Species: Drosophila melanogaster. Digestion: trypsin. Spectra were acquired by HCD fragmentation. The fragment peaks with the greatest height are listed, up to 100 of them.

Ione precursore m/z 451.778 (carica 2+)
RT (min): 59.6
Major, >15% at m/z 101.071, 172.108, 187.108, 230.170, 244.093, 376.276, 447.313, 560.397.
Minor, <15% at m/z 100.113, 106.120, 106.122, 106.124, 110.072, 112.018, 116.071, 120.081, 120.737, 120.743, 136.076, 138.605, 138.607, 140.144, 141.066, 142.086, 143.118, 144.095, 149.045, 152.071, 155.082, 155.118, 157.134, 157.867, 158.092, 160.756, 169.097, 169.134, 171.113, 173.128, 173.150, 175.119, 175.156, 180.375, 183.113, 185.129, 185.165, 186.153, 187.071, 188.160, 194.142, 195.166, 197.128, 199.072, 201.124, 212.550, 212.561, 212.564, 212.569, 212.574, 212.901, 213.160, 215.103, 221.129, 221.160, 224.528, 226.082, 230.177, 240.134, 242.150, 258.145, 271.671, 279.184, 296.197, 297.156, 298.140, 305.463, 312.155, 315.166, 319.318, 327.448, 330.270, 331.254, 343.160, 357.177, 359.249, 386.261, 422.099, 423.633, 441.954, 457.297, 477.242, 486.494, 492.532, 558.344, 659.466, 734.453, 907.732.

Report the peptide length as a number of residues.
The peptide has 7 residues.

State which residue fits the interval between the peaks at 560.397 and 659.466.
Peak-to-peak difference 99.069; matches valine (V), residue mass 99.068.

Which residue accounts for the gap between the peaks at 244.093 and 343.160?
The residue mass of valine (V) is 99.068, which matches the gap of 99.067.

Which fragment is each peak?
376.28 y(1) | 447.31 y(2) | 560.40 y(3) | 659.47 y(4) | 244.09 b(3) | 343.16 b(4) | 359.25 y(1)-NH3 | 226.08 b(3)-H2O | 101.07 a(2) | 315.17 a(4) | 157.13 internal LA-CO | 185.13 internal LA | 185.17 internal VL-CO | 187.07 internal AD | 187.11 internal DV-CO | 213.16 internal VL | 215.10 internal DV | 230.17 cleaved tag

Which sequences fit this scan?
GADVLAK[TMT6plex] (90%)